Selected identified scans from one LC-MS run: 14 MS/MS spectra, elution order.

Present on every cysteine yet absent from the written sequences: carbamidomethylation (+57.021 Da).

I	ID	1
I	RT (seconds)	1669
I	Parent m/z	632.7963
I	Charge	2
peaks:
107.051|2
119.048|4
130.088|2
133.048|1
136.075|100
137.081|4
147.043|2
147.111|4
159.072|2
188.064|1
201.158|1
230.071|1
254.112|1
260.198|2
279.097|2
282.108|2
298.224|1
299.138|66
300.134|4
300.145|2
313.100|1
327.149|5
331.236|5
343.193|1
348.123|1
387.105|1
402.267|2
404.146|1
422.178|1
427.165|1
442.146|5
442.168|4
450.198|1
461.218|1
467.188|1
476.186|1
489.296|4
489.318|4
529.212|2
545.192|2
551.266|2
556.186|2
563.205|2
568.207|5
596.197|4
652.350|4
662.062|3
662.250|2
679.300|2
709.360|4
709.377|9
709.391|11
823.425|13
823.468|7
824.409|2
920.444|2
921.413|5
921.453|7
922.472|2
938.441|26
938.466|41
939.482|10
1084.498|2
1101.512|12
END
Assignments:
- 147.111: y1 +K
- 260.198: y2 +I
- 331.236: y3 +A
- 402.267: y4 +A
- 489.296: y5 +S
- 652.350: y6 +Y
- 709.391: y7 +G
- 823.425: y8 +N
- 938.466: y9 +D
- 1101.512: y10 +Y
- 551.266: y10^2+
- 442.168: b3 +YYD
- 556.186: b4 +N
- 130.088: y1-NH3
- 920.444: y9-H2O
- 921.413: y9-NH3
- 461.218: y9-NH3^2+
- 1084.498: y10-NH3
- 596.197: b5-NH3
- 299.138: a2
- 159.072: int. SA
- 230.071: int. DN
- 279.097: int. YD
- 343.193: int. SAAI
- 136.075: imm. Y
- 137.081: imm. Y 13C
- 300.145: a2 13C
- 939.482: y9 13C
Rank 1: YYDNGYSAAIK (firm)
Molecular formula: C58H81N13O19; Theoretical neutral mass: 1263.5772 Da; Bonds covered: 10 of 10; Stretches of unproven order: none

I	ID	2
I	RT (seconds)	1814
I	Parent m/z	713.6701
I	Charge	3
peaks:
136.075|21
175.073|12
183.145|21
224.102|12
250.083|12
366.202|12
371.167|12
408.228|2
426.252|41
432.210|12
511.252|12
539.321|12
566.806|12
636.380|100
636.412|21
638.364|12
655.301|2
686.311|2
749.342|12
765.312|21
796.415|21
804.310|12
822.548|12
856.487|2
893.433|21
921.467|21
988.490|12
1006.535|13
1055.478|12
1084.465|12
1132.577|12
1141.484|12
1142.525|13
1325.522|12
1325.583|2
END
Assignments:
- 426.252: y4
- 539.321: y5 +I
- 636.380: y6 +P
- 796.415: y7 +C
- 136.075: b2^2+ +RN
- 765.312: b6
- 1084.465: b9 +GVY
- 1141.484: b10 +G
- 408.228: y4-H2O
- 804.310: b7-H2O
- 1325.583: b12-H2O
- 371.167: int. CPI
Rank 1: RNSYEDGVYGTTCPIPPGR (good)
Molecular formula: C91H139N27O31S; Theoretical neutral mass: 2137.9851 Da; Bonds covered: 8 of 18; Stretches of unproven order: R1-N2, S3-D6, G7-Y9, P16-R19

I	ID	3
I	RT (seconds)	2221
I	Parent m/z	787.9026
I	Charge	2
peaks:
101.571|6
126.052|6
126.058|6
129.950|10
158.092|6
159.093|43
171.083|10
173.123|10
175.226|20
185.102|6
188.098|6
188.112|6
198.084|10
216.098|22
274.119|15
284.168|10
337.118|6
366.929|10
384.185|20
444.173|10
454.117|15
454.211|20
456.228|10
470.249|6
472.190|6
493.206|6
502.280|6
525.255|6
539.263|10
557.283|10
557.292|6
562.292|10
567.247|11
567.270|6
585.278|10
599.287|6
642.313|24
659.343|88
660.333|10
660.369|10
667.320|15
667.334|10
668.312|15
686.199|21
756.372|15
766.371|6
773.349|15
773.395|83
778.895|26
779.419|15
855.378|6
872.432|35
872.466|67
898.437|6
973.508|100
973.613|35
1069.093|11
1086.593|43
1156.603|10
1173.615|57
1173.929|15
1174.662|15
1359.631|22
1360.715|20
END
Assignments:
- 562.292: y6
- 659.343: y7 +P
- 773.395: y8 +N
- 872.466: y9 +V
- 973.508: y10 +T
- 1086.593: y11 +L
- 1173.615: y12 +S
- 216.098: b2 +QS
- 158.092: y1-NH3
- 642.313: y7-NH3
- 756.372: y8-NH3
- 1156.603: y12-NH3
- 198.084: b2-H2O
- 472.190: b4-NH3
- 585.278: b5-NH3
- 898.437: b8-H2O
- 188.098: a2
- 778.895: p-H2O^2+
- 274.119: int. SW
- 159.093: imm. W
Rank 1: QSWSLTVNPGTTGAR (firm)
Molecular formula: C67H107N21O23; Theoretical neutral mass: 1573.7849 Da; Bonds covered: 8 of 14; Stretches of unproven order: Q1-S2, G10-R15

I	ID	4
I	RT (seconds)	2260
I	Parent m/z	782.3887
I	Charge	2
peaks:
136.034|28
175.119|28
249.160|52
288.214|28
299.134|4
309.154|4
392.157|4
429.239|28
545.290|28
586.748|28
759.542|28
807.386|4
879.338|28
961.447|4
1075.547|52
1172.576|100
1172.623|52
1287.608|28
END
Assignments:
- 175.119: y1 +R
- 288.214: y2 +L
- 545.290: y4 +QE
- 1075.547: y9
- 1172.576: y10 +P
- 1287.608: y11 +D
- 429.239: y7-NH3^2+
- 249.160: a2
- 299.134: int. PNS
Rank 1: IYDPNSDTLQELR (firm)
Molecular formula: C67H106N18O25; Theoretical neutral mass: 1562.7577 Da; Bonds covered: 6 of 12; Stretches of unproven order: I1-Y2, N5-L9, Q10-E11

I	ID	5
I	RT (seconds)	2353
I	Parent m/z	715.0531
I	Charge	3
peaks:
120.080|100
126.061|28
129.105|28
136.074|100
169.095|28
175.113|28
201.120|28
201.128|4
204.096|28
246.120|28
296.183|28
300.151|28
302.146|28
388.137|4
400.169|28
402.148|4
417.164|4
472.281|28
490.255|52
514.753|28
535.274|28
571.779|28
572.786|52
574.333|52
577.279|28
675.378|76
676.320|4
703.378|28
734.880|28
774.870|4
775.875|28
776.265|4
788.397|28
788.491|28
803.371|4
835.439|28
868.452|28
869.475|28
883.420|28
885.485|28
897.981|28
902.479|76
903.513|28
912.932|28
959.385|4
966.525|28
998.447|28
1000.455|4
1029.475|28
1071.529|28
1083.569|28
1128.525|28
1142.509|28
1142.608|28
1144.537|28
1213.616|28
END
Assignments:
- 175.113: y1 +R
- 574.333: y6
- 675.378: y7 +T
- 788.491: y8 +L
- 902.479: y9 +N
- 897.981: y16^2+
- 966.525: y17^2+ +H
- 703.378: b6
- 490.255: b8^2+ +LY
- 1142.608: b9 +Y
- 571.779: b9^2+
- 734.880: b12^2+ +VNL
- 885.485: y9-NH3
- 136.074: imm. Y
Rank 1: NPHRPTLYYVNLTGVSVGR (firm)
Molecular formula: C96H151N29O27; Theoretical neutral mass: 2142.1334 Da; Bonds covered: 10 of 18; Stretches of unproven order: N1-P2, R4-T6, L7-Y8, G14-G18

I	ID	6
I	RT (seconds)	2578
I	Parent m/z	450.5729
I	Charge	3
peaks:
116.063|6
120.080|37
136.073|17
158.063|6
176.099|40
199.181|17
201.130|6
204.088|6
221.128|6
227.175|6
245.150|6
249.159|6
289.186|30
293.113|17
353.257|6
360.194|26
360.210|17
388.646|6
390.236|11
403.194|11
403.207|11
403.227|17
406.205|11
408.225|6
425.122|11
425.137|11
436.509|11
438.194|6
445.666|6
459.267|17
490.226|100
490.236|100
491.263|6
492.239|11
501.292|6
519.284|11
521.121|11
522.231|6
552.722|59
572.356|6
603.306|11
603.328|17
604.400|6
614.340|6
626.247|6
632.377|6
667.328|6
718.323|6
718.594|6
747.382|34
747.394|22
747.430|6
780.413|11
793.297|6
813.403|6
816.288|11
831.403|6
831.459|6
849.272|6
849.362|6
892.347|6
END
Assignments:
- 403.207: y3 +NNR
- 490.236: y4 +S
- 603.328: y5 +I
- 718.323: y6 +D
- 831.459: y7 +L
- 227.175: b2 +LL
- 390.236: b3 +Y
- 519.284: b4 +E
- 632.377: b5 +L
- 747.394: b6 +D
- 813.403: y7-H2O
- 614.340: b5-H2O
- 199.181: a2
- 406.205: int. LYE
Rank 1: LLYELDISNNR (firm)
Molecular formula: C59H96N16O20; Theoretical neutral mass: 1348.6987 Da; Bonds covered: 7 of 10; Stretches of unproven order: N9-R11

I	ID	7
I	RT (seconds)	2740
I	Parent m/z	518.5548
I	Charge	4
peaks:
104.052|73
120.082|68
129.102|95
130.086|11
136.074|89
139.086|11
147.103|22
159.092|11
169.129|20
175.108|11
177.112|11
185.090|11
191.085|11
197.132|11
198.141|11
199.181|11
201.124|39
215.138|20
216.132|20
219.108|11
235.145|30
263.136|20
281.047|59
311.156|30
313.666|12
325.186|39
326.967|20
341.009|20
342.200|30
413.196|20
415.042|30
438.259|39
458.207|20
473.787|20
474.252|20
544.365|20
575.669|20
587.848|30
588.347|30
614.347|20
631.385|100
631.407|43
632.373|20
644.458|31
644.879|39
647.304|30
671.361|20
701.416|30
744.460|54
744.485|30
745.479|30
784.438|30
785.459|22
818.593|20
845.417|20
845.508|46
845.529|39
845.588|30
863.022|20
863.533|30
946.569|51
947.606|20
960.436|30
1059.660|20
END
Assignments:
- 544.365: y4
- 631.385: y5 +S
- 744.460: y6 +L
- 845.529: y7 +T
- 946.569: y8 +T
- 473.787: y8^2+
- 1059.660: y9 +I
- 587.848: y10^2+ +D
- 863.022: y15^2+
- 575.669: y15^3+
- 671.361: b6
- 784.438: b7 +L
- 129.102: y1-H2O
- 130.086: y1-NH3
- 614.347: y5-NH3
- 191.085: a2
- 325.186: int. PVQ
- 342.200: int. LLD
- 104.052: imm. M
- 588.347: y10^2+ 13C
- 863.533: y15^2+ 13C
Rank 1: MSKPVQLLDITTLSQLRK (firm)
Molecular formula: C91H163N25O27S; Theoretical neutral mass: 2070.1871 Da; Bonds covered: 10 of 17; Stretches of unproven order: M1-K3, P4-Q6, Q15-K18

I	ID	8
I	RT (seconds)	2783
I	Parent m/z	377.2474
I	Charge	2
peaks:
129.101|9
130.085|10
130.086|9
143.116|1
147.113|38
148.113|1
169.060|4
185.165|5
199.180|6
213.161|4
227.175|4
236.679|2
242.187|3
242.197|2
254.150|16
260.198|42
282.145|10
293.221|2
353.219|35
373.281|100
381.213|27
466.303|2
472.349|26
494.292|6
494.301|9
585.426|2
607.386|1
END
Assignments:
- 147.113: y1 +K
- 260.198: y2 +L
- 373.281: y3 +L
- 472.349: y4 +V
- 236.679: y4^2+
- 585.426: y5 +I
- 293.221: y5^2+
- 169.060: b2 +(pyro)-QG
- 282.145: b3 +I
- 381.213: b4 +V
- 494.301: b5 +L
- 607.386: b6 +L
- 129.101: y1-H2O
- 130.086: y1-NH3
- 242.187: y2-H2O
- 254.150: a3
- 353.219: a4
- 466.303: a5
- 185.165: int. IV-CO
- 199.180: int. LL-CO
- 213.161: int. IV
- 227.175: int. LL
- 148.113: y1 13C
Rank 1: (pyro)-QGIVLLK (firm)
Molecular formula: C36H64N8O9; Theoretical neutral mass: 752.4796 Da; Bonds covered: 5 of 6; Stretches of unproven order: Q1-G2

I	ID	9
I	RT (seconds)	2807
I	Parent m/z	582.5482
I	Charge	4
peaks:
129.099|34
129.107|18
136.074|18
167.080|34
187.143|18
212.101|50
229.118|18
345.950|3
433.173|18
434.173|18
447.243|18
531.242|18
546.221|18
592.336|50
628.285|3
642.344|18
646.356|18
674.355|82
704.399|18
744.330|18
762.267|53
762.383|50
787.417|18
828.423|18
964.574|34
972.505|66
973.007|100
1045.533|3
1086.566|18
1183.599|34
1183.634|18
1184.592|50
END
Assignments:
- 447.243: y3 +YHK
- 762.383: y5 +WE
- 972.505: y7 +PI
- 1086.566: y8 +N
- 1183.599: y9 +P
- 674.355: b6
- 787.417: b7 +I
- 1045.533: b9 +EE
- 129.107: y1-H2O
- 744.330: y5-H2O
- 646.356: a6
- 433.173: int. PDGY
- 136.074: imm. Y
- 1184.592: y9 13C
Rank 1: KLPDGYIEEVPNPIWEYHK (good)
Molecular formula: C110H159N25O31; Theoretical neutral mass: 2326.1634 Da; Bonds covered: 8 of 18; Stretches of unproven order: K1-Y6, P13-I14, W15-E16, Y17-K19

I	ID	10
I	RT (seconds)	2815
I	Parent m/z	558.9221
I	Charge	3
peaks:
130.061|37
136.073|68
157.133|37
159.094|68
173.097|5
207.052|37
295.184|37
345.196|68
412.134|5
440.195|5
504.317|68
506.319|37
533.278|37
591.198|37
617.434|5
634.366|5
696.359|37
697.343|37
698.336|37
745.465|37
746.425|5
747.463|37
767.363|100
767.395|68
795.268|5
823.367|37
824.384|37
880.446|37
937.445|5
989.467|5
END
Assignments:
- 345.196: y3 +PTK
- 533.278: y5 +GM
- 696.359: y6 +Y
- 767.363: y7 +A
- 880.446: y8 +I
- 937.445: y9 +G
- 795.268: b7
- 136.073: imm. Y
- 159.094: imm. W
Rank 1: SGWDEYGIAYGMPTK (good)
Molecular formula: C76H107N17O24S; Theoretical neutral mass: 1673.7396 Da; Bonds covered: 6 of 14; Stretches of unproven order: S1-Y6, G11-M12, P13-K15

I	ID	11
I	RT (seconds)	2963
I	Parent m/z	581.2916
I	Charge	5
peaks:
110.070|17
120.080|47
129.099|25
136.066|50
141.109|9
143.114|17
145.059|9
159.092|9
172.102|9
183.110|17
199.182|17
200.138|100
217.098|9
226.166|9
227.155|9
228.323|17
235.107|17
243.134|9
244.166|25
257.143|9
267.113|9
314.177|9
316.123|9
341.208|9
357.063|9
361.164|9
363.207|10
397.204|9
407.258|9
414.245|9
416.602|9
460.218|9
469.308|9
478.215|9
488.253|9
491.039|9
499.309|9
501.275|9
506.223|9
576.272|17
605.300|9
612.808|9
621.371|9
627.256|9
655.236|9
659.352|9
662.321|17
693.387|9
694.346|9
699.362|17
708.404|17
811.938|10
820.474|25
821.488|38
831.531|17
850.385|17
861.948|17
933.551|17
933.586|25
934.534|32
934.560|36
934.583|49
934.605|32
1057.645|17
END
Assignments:
- 244.166: y2 +PK
- 469.308: y4 +PK
- 831.531: y7 +PHK
- 612.808: y10^2+ +MFD
- 694.346: y11^2+ +Y
- 861.948: y14^2+ +TSF
- 145.059: b2 +GS
- 506.223: b5 +VDF
- 605.300: b6 +V
- 662.321: b7 +G
- 129.099: y1-H2O
- 110.070: imm. H
- 120.080: imm. F
Rank 1: GSVDFVGINQYTSFYMFDPHKPKPK (good)
Molecular formula: C136H196N32O37S; Theoretical neutral mass: 2901.4160 Da; Bonds covered: 10 of 24; Stretches of unproven order: G1-S2, V3-F5, I8-Y11, T12-F14, M16-D18, P19-K21, P22-K23, P24-K25

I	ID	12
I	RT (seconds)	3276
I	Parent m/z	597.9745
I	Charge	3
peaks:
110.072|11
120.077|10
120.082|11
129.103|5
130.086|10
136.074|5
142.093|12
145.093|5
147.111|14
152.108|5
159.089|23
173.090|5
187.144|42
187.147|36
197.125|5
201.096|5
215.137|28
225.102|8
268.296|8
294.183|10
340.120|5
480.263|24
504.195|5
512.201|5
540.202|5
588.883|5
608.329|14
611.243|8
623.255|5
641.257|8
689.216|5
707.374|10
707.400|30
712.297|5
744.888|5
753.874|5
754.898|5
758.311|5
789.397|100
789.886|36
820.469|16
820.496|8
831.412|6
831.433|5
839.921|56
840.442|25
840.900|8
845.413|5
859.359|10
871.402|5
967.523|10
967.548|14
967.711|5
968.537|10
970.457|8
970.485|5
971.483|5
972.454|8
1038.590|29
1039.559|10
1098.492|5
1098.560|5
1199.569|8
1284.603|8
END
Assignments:
- 147.111: y1 +K
- 294.183: y2 +F
- 480.263: y3 +W
- 608.329: y4 +Q
- 707.400: y5 +V
- 820.469: y6 +L
- 967.548: y7 +F
- 1038.590: y8 +A
- 753.874: y12^2+
- 789.397: y13^2+ +A
- 839.921: y14^2+ +T
- 215.137: b2 +IT
- 972.454: b9
- 129.103: y1-H2O
- 130.086: y1-NH3
- 744.888: y12-H2O^2+
- 831.412: y14-NH3^2+
- 197.125: b2-H2O
- 187.144: a2
- 173.090: int. TA
- 225.102: int. SH
- 110.072: imm. H
- 120.082: imm. F
- 159.089: imm. W
- 789.886: y13^2+ 13C
- 968.537: y7 13C
Rank 1: ITAEDSHAFLVQWFK (firm)
Molecular formula: C85H122N20O23; Theoretical neutral mass: 1790.8992 Da; Bonds covered: 11 of 14; Stretches of unproven order: E4-H7

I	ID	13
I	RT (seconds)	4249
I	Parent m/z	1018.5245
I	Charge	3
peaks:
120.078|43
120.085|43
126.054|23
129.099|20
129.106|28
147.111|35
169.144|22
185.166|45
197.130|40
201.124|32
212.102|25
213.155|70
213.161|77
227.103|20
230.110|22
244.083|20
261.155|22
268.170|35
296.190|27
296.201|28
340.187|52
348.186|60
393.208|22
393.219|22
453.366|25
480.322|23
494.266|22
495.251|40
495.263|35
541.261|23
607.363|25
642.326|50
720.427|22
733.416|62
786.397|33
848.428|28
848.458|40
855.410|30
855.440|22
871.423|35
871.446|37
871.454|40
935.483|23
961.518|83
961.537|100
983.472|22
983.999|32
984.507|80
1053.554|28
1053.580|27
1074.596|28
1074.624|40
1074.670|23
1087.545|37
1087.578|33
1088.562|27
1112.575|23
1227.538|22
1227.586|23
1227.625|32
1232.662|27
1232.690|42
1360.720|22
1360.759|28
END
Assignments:
- 147.111: y1 +K
- 261.155: y2 +N
- 348.186: y3 +S
- 495.251: y4 +F
- 642.326: y5 +F
- 871.423: y7 +TQ
- 984.507: y8 +L
- 1112.575: y9 +Q
- 1227.586: y10 +D
- 935.483: y16^2+
- 983.999: y17^2+ +P
- 201.124: b2 +IS
- 1087.578: b11
- 129.099: y1-H2O
- 1088.562: y19-H2O^2+
- 296.201: b3-H2O
- 1360.720: b14-H2O
- 393.208: int. PPPT
- 120.078: imm. F
Rank 1: ISLASEASTNLPPPTFTVDQLTQFFSNK (good)
Molecular formula: C138H213N33O45; Theoretical neutral mass: 3052.5393 Da; Bonds covered: 12 of 27; Stretches of unproven order: I1-S2, L3-L11, P13-V18, T22-Q23

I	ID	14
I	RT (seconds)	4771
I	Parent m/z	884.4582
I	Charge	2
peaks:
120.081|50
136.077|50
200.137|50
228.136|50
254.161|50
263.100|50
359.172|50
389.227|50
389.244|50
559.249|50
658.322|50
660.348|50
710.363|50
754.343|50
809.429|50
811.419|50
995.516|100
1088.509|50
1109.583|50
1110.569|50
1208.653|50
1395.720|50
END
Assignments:
- 389.244: y3 +LEK
- 710.363: y6 +YSA
- 809.429: y7 +V
- 995.516: y9 +DA
- 228.136: b2 +NL
- 660.348: b6
- 200.137: a2
- 120.081: imm. F
- 136.077: imm. Y
Rank 1: NLFDAVLDAVYSALEK (good)
Molecular formula: C81H126N18O26; Theoretical neutral mass: 1766.9091 Da; Bonds covered: 6 of 15; Stretches of unproven order: N1-L2, F3-V6, D8-A9, Y11-A13, L14-K16

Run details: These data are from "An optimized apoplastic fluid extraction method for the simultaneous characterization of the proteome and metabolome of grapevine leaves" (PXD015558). Sampled organism(s): Vitis vinifera. Apoplastic fluid from vacuum-infiltrated leaves; proteins precipitated with ammonium acetate in methanol, separated by 1D gel into two fractions, in-gel trypsin digestion; nanoLC425 Eksigent coupled to a TripleTOF 6600, search against NCBI Vitis vinifera. Sample details: material: leaf apoplastic fluid; extract: apoplastic proteins, methanol/ammonium acetate precipitated, in-gel trypsin digest. The protein sample was treated with trypsin for digestion. The measurements were made on TripleTOF 6600.